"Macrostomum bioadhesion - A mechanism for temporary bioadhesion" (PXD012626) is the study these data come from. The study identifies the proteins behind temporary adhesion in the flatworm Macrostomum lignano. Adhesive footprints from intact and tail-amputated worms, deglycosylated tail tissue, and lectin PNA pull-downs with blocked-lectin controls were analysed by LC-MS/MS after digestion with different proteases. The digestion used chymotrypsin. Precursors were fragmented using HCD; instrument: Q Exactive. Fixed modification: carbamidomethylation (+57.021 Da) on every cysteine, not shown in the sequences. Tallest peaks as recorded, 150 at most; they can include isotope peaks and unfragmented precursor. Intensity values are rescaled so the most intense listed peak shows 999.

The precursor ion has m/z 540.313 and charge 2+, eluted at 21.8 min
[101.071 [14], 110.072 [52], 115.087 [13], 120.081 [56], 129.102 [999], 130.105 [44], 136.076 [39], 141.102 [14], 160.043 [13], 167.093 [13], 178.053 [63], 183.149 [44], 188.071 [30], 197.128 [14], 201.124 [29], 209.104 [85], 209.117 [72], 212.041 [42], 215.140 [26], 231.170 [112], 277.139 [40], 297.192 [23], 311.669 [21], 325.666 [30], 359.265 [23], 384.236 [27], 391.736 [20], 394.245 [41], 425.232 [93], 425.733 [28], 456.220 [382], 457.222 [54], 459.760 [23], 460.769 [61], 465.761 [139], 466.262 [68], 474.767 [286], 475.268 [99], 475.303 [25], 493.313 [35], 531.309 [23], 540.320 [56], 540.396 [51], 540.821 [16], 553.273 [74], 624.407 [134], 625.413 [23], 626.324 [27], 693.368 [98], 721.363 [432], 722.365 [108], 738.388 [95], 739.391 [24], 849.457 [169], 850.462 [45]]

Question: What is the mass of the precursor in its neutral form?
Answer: A neutral mass of 1078.611 Da follows from (m/z − 1.00728) × 2.

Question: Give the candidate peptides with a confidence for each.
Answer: SPRDPPAKVL
Certainty: confident, 99%

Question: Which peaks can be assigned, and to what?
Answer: y2 (231.170) | y3 (359.265) | y6 (624.407) | b4 (456.220) | b5 (553.273) | b5²⁺ (277.139) | b6²⁺ (325.666) | b7 (721.363) | b8 (849.457) | b8²⁺ (425.232) | b9²⁺ (474.767) | b9-H2O²⁺ (465.761) | a7 (693.368) | p-H2O²⁺ (531.309) | PAK internal (297.192) | PPAK internal (394.245) | PPAKV internal (493.313) | b8²⁺ iso1 (425.733) | b4 iso1 (457.222) | b9-H2O²⁺ iso1 (466.262) | b9²⁺ iso1 (475.268) | y6 iso1 (625.413) | b7 iso1 (722.365) | b8 iso1 (850.462)

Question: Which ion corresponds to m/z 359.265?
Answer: What appears at m/z 359.265 is y3, namely the last 3 residues (KVL), charge 1+.

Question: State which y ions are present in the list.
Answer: y2, y3 and y6.

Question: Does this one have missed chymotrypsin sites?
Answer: Zero missed sites.